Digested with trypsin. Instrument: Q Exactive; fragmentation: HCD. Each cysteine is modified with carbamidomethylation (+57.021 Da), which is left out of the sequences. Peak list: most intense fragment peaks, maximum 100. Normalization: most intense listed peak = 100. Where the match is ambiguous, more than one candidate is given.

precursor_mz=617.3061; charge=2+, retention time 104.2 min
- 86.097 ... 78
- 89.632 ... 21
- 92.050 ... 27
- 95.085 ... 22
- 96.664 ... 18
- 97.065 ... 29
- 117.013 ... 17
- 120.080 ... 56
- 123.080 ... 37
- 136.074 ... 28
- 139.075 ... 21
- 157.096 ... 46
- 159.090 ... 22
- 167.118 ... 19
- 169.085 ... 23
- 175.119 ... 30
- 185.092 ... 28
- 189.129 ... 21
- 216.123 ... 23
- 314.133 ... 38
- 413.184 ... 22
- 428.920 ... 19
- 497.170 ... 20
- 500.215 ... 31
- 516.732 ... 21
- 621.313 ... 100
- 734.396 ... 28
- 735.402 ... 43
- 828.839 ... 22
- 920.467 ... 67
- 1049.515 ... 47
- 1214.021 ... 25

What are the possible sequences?
SPEWLPWYR (99%)

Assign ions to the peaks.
{"175.12": "y1", "621.31": "y4", "734.40": "y5", "920.47": "y6", "1049.52": "y7", "185.09": "b2", "314.13": "b3", "500.22": "b4", "157.10": "a2", "413.18": "PEW internal", "86.10": "imm. L/I", "136.07": "imm. Y", "159.09": "imm. W"}